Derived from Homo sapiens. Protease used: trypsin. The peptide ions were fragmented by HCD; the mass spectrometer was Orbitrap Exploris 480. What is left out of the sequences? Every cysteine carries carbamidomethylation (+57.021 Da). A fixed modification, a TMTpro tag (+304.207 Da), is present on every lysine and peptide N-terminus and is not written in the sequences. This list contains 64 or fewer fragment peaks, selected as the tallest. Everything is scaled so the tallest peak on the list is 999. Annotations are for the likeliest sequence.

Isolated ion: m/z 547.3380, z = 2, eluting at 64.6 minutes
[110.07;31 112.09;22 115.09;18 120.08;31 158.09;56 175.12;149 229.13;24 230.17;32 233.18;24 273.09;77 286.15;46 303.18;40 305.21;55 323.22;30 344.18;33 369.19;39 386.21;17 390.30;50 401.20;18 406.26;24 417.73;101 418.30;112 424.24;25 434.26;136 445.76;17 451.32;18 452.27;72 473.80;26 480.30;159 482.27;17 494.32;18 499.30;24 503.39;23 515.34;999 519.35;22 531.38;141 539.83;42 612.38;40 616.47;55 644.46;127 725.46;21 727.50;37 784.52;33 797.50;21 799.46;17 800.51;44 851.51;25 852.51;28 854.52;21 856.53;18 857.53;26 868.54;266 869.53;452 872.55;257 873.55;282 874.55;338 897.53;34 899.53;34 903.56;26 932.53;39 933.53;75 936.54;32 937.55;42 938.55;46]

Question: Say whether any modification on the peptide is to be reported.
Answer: Reportable modification: yes; oxidation on M4.

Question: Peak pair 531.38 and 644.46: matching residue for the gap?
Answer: The gap comes to 113.08. The residue that fits is leucine or isoleucine (L/I), residue mass 113.08.

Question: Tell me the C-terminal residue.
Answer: R (arginine).

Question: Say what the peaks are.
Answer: 175.12 (y1 +R) | 303.18 (y3 +GA) | 418.30 (b1 +L) | 531.38 (b2 +L) | 644.46 (b3 +L) | 158.09 (y1-NH3) | 229.13 (y2-NH3) | 286.15 (y3-NH3) | 386.21 (y4-CH4SO) | 499.30 (y5-CH4SO) | 612.38 (y6-CH4SO) | 727.50 (b4-CH4SO) | 784.52 (b5-CH4SO) | 390.30 (a1) | 503.39 (a2) | 616.47 (a3) | 515.34 (parent-CH4SO++) | 112.09 (immonium R-NH3) | 305.21 (tag ion)

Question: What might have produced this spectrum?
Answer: LLLM[Oxidation]GAR - 0.95

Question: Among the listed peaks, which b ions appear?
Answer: b1, b2 and b3.

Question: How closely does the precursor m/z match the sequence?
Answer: The error is -3.2 ppm, given a calculated m/z of 547.3398.